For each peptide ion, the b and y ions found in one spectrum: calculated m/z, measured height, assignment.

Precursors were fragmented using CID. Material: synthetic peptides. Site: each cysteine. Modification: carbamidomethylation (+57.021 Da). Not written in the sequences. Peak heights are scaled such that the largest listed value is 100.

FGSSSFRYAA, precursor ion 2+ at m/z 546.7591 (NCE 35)
205.097	20	b2
292.129	13	b3
324.155	7	y3
379.161	5	b4
385.185	3	b7²⁺
401.198	2	y7²⁺
444.714	11	y8²⁺
466.193	13	b5
473.225	3	y9²⁺
480.257	34	y4
502.235	100	b9²⁺
613.262	3	b6
627.325	54	y5
714.357	54	y6
769.363	28	b7
801.389	34	y7
888.421	39	y8
932.426	18	b8
945.442	16	y9
1003.463	5	b9

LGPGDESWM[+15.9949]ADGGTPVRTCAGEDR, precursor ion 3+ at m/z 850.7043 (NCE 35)
440.214	5	b5
580.777	20	y10²⁺
631.301	5	y11²⁺
688.323	100	y13²⁺
745.836	20	y14²⁺
781.355	30	y15²⁺
808.325	10	y7
947.912	40	y17²⁺
991.428	70	y18²⁺
1055.949	60	y19²⁺
1113.463	25	y20²⁺
1130.984	10	b22²⁺
1141.974	25	y21²⁺
1175.467	15	b11
1188.497	10	b23²⁺
1190.500	15	y22²⁺
1219.011	5	y23²⁺

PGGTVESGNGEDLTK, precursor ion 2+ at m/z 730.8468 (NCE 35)
212.103	7	b3
248.160	3	y2
313.151	13	b4
361.245	15	y3
412.219	13	b5
476.271	18	y4
525.241	3	y10²⁺
541.262	30	b6
574.775	5	y11²⁺
605.314	7	y5
625.299	10	y12²⁺
628.294	17	b7
653.810	7	y13²⁺
662.336	22	y6
682.320	10	y14²⁺
685.315	12	b8
776.378	12	y7
799.358	5	b9
833.400	43	y8
856.380	3	b10
920.432	100	y9
985.422	10	b11
1049.475	78	y10
1100.449	23	b12
1148.543	25	y11
1213.533	7	b13
1249.591	7	y12
1306.612	12	y13
1314.581	10	b14
1363.634	12	y14

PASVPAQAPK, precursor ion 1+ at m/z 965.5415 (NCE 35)
443.261	3	y4
514.298	2	y5
611.351	100	y6
651.346	6	b7
710.420	5	y7
722.383	24	b8
797.452	12	y8
819.436	2	b9
868.489	2	y9